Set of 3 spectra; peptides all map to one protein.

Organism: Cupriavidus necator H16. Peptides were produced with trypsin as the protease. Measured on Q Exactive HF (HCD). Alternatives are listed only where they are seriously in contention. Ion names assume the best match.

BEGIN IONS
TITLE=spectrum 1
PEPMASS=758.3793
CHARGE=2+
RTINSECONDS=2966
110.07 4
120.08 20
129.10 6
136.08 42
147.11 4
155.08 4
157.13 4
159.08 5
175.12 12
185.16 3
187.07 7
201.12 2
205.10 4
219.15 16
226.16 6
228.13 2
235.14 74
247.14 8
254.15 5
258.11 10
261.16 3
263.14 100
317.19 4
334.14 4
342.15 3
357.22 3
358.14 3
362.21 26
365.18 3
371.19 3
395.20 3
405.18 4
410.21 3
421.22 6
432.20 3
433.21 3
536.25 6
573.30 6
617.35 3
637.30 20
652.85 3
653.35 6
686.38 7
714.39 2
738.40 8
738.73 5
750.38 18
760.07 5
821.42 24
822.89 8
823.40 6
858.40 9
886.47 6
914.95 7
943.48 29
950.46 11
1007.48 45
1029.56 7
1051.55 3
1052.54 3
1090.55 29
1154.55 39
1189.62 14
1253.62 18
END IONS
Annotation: 175.12 y1 +R, 421.22 y3 +M[Oxidation]V, 536.25 y4 +D, 637.30 y5 +T, 750.38 y6 +L, 821.42 y7 +A, 950.46 y8 +E, 1007.48 y9 +G, 1154.55 y10 +F, 1253.62 y11 +V, 263.14 b2 +YV, 362.21 b3 +V, 357.22 y3-CH4SO, 573.30 y5-CH4SO, 686.38 y6-CH4SO, 886.47 y8-CH4SO, 943.48 y9-CH4SO, 1090.55 y10-CH4SO, 1189.62 y11-CH4SO, 235.14 a2, 159.08 int(GE-CO), 187.07 int(GE), 205.10 int(FG), 219.15 int(VF-CO), 247.14 int(VF), 258.11 int(GEA), 334.14 int(FGE), 371.19 int(GEAL), 405.18 int(FGEA), 433.21 int(VFGE), 120.08 imm F, 136.08 imm Y
Suggested sequence: YVVFGEALTDM[Oxidation]VR
Assignment confidence: confident, 99%

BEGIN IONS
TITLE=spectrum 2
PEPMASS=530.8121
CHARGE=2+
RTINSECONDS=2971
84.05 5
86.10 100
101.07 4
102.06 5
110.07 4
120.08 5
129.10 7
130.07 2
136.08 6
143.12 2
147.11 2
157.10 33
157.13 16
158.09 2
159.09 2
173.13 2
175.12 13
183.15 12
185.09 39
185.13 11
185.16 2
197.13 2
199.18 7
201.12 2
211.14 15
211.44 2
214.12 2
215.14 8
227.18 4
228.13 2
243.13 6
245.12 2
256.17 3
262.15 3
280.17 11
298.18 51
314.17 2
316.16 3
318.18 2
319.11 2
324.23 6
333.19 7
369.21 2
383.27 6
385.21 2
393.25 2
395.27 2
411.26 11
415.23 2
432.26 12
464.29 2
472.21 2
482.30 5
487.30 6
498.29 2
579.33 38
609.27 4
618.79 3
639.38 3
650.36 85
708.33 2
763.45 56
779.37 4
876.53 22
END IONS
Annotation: 175.12 y1 +R, 262.15 y2 +S, 333.19 y3 +A, 432.26 y4 +V, 579.33 y5 +F, 650.36 y6 +A, 763.45 y7 +L, 876.53 y8 +L, 487.30 y9++ +P, 185.09 b2 +SP, 298.18 b3 +L, 411.26 b4 +L, 482.30 b5 +A, 158.09 y1-NH3, 245.12 y2-NH3, 316.16 y3-NH3, 415.23 y4-NH3, 280.17 b3-H2O, 393.25 b4-H2O, 464.29 b5-H2O, 157.10 a2, 383.27 a4, 157.13 int(LA-CO), 183.15 int(PL-CO), 185.13 int(LA), 199.18 int(LL-CO), 211.14 int(PL), 227.18 int(LL), 318.18 int(AFV), 324.23 int(PLL), 395.27 int(PLLA), 86.10 imm L/I, 120.08 imm F
Suggested sequence: SPLLAFVASR
Assignment confidence: confident, 99%

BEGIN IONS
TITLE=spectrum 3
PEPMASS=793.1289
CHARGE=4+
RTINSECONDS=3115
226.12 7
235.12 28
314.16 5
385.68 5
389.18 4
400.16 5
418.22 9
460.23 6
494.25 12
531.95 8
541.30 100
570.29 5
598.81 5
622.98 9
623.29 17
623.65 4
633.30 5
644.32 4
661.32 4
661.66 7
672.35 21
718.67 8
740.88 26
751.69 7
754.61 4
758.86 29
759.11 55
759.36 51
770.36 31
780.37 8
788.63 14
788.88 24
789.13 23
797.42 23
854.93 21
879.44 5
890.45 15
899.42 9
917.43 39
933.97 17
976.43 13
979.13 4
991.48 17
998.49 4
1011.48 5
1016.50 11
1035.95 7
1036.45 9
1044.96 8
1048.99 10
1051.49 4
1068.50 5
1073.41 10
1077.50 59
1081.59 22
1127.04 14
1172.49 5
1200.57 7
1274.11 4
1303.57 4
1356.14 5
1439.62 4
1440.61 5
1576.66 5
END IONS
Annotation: 418.22 y3 +GWR, 644.32 y5 +PE, 1081.59 y9, 541.30 y9++, 598.81 y10++ +D, 672.35 y11++ +F, 740.88 y12++ +H, 494.25 y12+++, 797.42 y13++ +L, 531.95 y13+++, 854.93 y14++ +D, 570.29 y14+++, 890.45 y15++ +A, 933.97 y16++ +S, 622.98 y16+++, 991.48 y17++ +D, 661.32 y17+++, 1048.99 y18++ +D, 1077.50 y19++ +G, 718.67 y19+++, 1127.04 y20++ +V, 751.69 y20+++, 1200.57 y21++ +F, 1274.11 y22++ +F, 979.13 y25+++ +PQY, 1011.48 y26+++ +P, 758.86 y26++++, 235.12 b2 +HP, 460.23 b4 +PQ, 623.29 b5 +Y, 770.36 b6 +F, 385.68 b6++, 917.43 b7 +F, 1016.50 b8 +V, 1303.57 b11 +GDD, 1576.66 b14 +SAD, 1044.96 b18++, 1068.50 y19-H2O++, 314.16 b3-H2O, 899.42 b7-H2O, 998.49 b8-H2O, 1035.95 b18-H2O++, 1036.45 b18-NH3++, 788.63 prec-H2O++++, 788.88 prec-NH3++++, 226.12 int(PQ), 389.18 int(PQY), 400.16 int(HFD), 633.30 int(PPQYF), 780.37 int(PPQYFF), 661.66 y17+++ M+1, 759.11 y26++++ M+1, 759.36 y26++++ M+2, 789.13 prec-NH3++++ M+1
Suggested sequence: HPPQYFFVGDDSADLHFDPARLPEGWR
Assignment confidence: confident, 99%

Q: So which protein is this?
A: Carbohydrate kinase (frcK, Q0K134).

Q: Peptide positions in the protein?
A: YVVFGEALTDMVR (8-20), SPLLAFVASR (83-92), HPPQYFFVGDDSADLHFDPARLPEGWR (93-119).

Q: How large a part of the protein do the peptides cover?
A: Coverage: 50 of 303 residues, 17%.